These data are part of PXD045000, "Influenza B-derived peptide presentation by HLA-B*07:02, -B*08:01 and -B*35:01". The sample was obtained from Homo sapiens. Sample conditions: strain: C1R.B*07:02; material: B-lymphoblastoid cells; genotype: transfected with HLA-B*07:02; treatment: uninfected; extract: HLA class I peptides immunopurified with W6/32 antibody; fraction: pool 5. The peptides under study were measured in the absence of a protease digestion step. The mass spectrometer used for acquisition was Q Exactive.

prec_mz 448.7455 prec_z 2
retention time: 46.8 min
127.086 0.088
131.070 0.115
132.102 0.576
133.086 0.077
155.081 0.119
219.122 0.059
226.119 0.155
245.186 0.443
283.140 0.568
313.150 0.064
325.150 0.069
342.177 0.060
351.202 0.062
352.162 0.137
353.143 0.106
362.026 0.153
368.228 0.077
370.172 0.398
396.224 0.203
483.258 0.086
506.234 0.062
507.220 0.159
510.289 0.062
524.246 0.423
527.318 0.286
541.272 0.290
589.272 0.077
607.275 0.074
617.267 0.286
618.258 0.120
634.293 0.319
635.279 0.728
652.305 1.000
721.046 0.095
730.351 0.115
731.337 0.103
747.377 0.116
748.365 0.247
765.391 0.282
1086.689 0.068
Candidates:
1. GPQSPGQLL, 98%
Mods: none
Formula: C39H65N11O13
Precursor mass error: +0.1 ppm
Matched intensity: 77%
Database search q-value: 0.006
Taxon: Homo sapiens
Peak labels: y1 132.102, y2 245.186, y5 527.318, b2 155.081, b3 283.140, b4 370.172, b6 524.246, b7 652.305, b8 765.391, y5-NH3 510.289, b4-H2O 352.162, b4-NH3 353.143, b6-H2O 506.234, b6-NH3 507.220, b7-H2O 634.293, b7-NH3 635.279, b8-H2O 747.377, b8-NH3 748.365, a2 127.086, a4 342.177, int(PQ) 226.119, int(PQS) 313.150, int(PGQL) 396.224